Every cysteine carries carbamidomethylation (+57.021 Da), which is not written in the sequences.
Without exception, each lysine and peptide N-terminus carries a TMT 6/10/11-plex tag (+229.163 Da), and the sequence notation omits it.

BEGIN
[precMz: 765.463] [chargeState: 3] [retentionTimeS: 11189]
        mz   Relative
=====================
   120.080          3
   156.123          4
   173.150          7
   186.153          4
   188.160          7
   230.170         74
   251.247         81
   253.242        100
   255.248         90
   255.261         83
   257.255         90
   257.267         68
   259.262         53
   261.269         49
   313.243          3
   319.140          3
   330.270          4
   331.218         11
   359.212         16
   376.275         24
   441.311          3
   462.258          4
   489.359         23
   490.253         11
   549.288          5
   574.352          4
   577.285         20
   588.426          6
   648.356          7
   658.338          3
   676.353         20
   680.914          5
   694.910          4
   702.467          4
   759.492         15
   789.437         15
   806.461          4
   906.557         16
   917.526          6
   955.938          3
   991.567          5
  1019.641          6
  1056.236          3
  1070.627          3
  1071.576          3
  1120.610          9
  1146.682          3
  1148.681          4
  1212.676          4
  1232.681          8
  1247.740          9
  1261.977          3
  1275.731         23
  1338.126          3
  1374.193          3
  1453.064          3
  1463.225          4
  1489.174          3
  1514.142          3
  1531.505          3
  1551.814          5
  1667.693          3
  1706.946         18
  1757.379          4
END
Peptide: EMSVLKEIFGNVLK [confident]
Calculated monoisotopic mass: 2293.3688 Da | Intensity explained: 32% | Backbone bonds with an ion: 13 of 13 | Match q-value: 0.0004 | Observed mass: 2293.367 Da
Matched peaks: {"376.275": "y1", "489.359": "y2", "588.426": "y3", "702.467": "y4", "759.492": "y5", "906.557": "y6", "1019.641": "y7", "1148.681": "y8", "359.212": "b1", "490.253": "b2", "577.285": "b3", "676.353": "b4", "789.437": "b5", "1146.682": "b6", "1275.731": "b7", "694.910": "b8^2", "1706.946": "b11", "658.338": "b4-18", "331.218": "a1", "462.258": "a2", "549.288": "a3", "648.356": "a4", "1247.740": "a7", "319.140": "int FGN", "120.080": "immonium F", "230.170": "tag ion"}

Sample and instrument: The sample was obtained from Mytilus galloprovincialis. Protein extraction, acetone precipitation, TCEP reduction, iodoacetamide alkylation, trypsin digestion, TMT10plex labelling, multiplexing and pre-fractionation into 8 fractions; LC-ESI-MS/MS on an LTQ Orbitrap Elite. Sample conditions: material: oocytes; multiplexed conditions: seawater control, DMSO 1.5 M, ethylene glycol 1.5 M, each cryoprotectant with flash freezing or monitored slow freezing; fraction: 8. Digested with trypsin. Instrument of acquisition: LTQ Orbitrap Elite.